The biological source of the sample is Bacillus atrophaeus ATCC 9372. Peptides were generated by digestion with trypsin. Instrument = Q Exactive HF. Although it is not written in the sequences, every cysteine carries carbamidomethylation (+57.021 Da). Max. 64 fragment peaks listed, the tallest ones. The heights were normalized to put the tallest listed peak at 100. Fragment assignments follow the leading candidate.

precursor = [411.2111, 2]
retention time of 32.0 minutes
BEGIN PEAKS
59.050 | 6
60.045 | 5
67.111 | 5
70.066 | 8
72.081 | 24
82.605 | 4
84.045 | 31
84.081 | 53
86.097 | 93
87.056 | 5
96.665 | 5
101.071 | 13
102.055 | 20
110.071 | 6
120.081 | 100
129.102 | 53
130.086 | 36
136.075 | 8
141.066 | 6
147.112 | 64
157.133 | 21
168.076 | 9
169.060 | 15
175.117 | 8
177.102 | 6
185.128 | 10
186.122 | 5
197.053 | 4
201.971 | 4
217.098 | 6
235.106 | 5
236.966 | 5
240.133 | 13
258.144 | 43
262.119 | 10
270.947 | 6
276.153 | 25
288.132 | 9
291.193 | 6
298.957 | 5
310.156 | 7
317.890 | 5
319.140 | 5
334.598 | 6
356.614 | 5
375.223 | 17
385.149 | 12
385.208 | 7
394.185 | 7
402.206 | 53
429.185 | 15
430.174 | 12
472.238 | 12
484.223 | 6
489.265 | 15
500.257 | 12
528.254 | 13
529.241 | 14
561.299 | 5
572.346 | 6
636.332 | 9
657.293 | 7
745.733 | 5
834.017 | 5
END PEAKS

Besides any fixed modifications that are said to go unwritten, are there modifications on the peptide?
No reportable modification.

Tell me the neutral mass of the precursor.
That works out to 820.408 Da: (m/z − 1.00728) × 2.

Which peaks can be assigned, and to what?
147.11: y(1) | 276.15: y(2) | 375.22: y(3) | 489.27: y(4) | 636.33: y(5) | 129.10: y(1)-18 | 130.09: y(1)-17 | 258.14: y(2)-18 | 472.24: y(4)-17 | 310.16: y(5)-17^2 | 168.08: b(2)-18 | 169.06: b(2)-17 | 429.19: b(4)-18 | 430.17: b(4)-17 | 528.25: b(5)-18 | 529.24: b(5)-17 | 657.29: b(6)-18 | 101.07: a(1) | 402.21: precursor-18^2 | 262.12: int FN | 319.14: int GFN | 72.08: imm. V | 84.05: imm. E-18 | 84.08: imm. K-17 | 87.06: imm. N | 102.06: imm. E | 120.08: imm. F

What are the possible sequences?
QGFNVEK [99%]

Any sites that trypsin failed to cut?
No, none.

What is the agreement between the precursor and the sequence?
Using the theoretical m/z of 411.2112, one obtains an error of -0.3 ppm.